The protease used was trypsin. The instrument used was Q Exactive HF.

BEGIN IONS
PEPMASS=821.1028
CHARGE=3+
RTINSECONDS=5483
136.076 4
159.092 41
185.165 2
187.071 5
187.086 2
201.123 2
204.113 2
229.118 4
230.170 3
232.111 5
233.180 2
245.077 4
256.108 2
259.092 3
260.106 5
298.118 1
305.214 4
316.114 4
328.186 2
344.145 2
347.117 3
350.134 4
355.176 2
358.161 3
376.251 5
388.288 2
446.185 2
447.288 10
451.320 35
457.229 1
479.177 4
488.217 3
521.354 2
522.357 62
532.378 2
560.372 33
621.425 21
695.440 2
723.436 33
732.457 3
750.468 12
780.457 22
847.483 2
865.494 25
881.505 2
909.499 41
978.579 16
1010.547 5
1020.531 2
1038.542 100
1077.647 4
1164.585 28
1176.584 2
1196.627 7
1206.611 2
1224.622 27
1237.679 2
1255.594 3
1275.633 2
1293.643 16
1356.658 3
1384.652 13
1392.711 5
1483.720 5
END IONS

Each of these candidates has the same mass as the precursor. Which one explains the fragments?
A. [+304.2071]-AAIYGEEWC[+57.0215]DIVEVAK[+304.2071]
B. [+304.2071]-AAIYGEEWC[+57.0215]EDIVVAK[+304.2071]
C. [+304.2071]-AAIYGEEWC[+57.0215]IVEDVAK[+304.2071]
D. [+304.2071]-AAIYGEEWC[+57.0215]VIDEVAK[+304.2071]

Choose D, [+304.2071]-AAIYGEEWC[+57.0215]VIDEVAK[+304.2071].

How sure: almost certain, 99%
Fragment matches: 1038.542 b7 | 522.357 y2 | 909.499 b6 | 159.092 W immonium | 451.320 y1 | 723.436 b4 | 560.372 b3 | 1224.622 b8 | 865.494 y5 | 780.457 b5 | 621.425 y3 | 978.579 y6 | 1384.652 b9 | 750.468 y4 | 447.288 b2 | 1196.627 a8 | 187.071 int. GE | 1483.720 b10 | 232.111 int. C[+57.0215]V-CO | 376.251 b1 | 260.106 int. C[+57.0215]V | 1010.547 a7 | 136.076 Y immonium | 1077.647 y7 | 245.077 int. DE | 316.114 int. GEE | 305.214 intact tag | 229.118 int. ID | 479.177 int. YGEE | 350.134 int. YGE | 347.117 int. WC[+57.0215] | 732.457 y4-H2O | 358.161 int. IDE | 1356.658 a9 | 488.217 int. C[+57.0215]VID | 259.092 int. EE | 881.505 a6 | 847.483 y5-H2O | 1020.531 b7-H2O | 532.378 a3 | 1237.679 y8 | 344.145 int. DEV | 1206.611 b8-H2O | 328.186 int. VID | 446.185 int. WC[+57.0215]V | 695.440 a4 | 201.123 int. ID-CO | 457.229 int. VIDE